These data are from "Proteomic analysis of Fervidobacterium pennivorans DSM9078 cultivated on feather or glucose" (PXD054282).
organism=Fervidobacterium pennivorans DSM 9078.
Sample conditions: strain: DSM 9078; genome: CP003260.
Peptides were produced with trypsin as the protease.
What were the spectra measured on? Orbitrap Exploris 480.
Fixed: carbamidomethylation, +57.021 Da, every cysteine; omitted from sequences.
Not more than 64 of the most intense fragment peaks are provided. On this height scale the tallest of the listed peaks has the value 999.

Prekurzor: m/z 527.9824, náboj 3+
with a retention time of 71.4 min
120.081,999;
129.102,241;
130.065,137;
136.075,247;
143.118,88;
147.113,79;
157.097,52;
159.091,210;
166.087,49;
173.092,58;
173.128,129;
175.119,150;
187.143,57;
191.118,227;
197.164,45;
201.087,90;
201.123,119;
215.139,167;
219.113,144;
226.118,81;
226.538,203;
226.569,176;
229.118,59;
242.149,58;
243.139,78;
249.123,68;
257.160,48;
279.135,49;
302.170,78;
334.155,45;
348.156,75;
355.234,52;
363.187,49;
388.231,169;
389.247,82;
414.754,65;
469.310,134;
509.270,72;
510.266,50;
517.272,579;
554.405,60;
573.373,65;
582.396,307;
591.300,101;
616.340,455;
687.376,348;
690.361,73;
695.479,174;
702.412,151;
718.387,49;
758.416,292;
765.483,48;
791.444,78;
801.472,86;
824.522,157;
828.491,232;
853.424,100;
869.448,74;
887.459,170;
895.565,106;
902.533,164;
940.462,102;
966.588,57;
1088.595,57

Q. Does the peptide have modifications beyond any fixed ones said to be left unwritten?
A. No modifications to list.

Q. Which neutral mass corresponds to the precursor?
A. Applying (m/z − 1.00728) × 3 yields 1580.925 Da.

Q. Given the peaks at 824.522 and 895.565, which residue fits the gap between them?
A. Measured gap 71.043 versus residue mass 71.037: a match to alanine (A).

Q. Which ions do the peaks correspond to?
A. y4 = 517.272, y5 = 616.340, y6 = 687.376, b5 = 582.396, y7 = 758.416, b6 = 695.479, y8 = 887.459, y3 = 388.231, b7 = 824.522, y1 = 175.119, b4 = 469.310, b8 = 895.565, y8-H2O = 869.448, a5 = 554.405, internal AAV = 242.149, b9 = 966.588, internal QLL = 355.234, y2-NH3 = 257.160

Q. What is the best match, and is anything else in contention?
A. KVQLLIEAAVENVR
Chance of being right: 99%

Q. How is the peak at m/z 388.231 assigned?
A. The signal at m/z 388.231 is annotated y3: the last 3 residues (NVR), charge 1+.

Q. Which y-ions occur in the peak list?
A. y1, y3, y4, y5, y6, y7 and y8.

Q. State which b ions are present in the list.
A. b4, b5, b6, b7, b8 and b9.